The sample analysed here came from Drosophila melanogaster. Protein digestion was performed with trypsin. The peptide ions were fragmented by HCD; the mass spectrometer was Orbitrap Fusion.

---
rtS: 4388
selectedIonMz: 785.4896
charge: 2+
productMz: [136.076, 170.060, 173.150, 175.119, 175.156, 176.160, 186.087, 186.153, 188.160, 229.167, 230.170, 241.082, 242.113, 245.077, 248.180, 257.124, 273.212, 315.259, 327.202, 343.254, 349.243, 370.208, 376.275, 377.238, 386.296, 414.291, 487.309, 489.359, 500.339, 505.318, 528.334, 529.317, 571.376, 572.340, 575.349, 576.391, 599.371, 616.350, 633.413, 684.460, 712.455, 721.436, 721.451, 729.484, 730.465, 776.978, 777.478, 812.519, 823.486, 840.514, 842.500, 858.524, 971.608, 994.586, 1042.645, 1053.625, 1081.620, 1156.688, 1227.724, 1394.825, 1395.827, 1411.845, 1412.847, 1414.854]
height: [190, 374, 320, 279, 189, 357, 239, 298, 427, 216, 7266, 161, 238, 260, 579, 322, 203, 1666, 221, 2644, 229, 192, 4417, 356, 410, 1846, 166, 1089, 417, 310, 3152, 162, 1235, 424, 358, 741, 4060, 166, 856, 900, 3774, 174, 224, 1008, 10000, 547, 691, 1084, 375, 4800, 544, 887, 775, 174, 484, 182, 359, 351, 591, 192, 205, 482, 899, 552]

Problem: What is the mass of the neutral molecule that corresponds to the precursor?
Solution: Neutral mass: 1568.965 Da; formula: (m/z − 1.00728) × 2.

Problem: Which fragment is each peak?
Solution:
- internal AN, 186.087
- tag ion, 230.170
- internal PGS, 242.113
- internal ANA, 257.124
- a1, 315.259
- b1, 343.254
- internal ANAL, 370.208
- y1, 376.275
- a2, 386.296
- b2, 414.291
- y2, 489.359
- a3, 500.339
- b3, 528.334
- a4, 571.376
- y3, 576.391
- b4, 599.371
- y4, 633.413
- a5, 684.460
- b5, 712.455
- y5, 730.465
- precursor-NH3(2+), 776.978
- precursor-NH3(2+) iso1, 777.478
- a6, 812.519
- b6-NH3, 823.486
- b6, 840.514
- y6, 858.524
- y7, 971.608
- b8, 994.586
- y8, 1042.645
- a9, 1053.625
- b9, 1081.620
- y9, 1156.688
- y10, 1227.724

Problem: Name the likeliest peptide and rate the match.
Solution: [TMT6plex]-LANALQPGSIK[TMT6plex]
Confidence: almost certain, 99%
Other contenders: none